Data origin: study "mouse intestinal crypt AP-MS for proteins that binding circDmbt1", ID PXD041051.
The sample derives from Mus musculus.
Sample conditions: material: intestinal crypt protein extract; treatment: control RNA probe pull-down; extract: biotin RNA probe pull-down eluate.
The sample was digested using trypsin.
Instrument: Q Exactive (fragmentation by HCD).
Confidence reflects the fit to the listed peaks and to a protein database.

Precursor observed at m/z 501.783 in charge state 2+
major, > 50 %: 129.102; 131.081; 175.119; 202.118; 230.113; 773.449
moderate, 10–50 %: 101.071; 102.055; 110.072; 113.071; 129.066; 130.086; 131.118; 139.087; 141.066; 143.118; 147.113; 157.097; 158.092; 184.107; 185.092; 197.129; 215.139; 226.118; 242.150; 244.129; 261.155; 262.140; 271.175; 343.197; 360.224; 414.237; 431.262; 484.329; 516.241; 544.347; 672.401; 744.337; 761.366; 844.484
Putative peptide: [Carbamidomethyl]-TATQLAVNK (0.80)
Measured neutral mass: 1001.551 Da
Assigned peaks: 147.11 -> y_1, 261.16 -> y_2, 360.22 -> y_3, 431.26 -> y_4, 544.35 -> y_5, 672.40 -> y_6, 773.45 -> y_7, 844.48 -> y_8, 230.11 -> b_2, 129.10 -> y_1-H2O, 130.09 -> y_1-NH3, 244.13 -> y_2-NH3, 343.20 -> y_3-NH3, 414.24 -> y_4-NH3, 131.08 -> a_1, 202.12 -> a_2, 242.15 -> int(QL), 101.07 -> immonium Q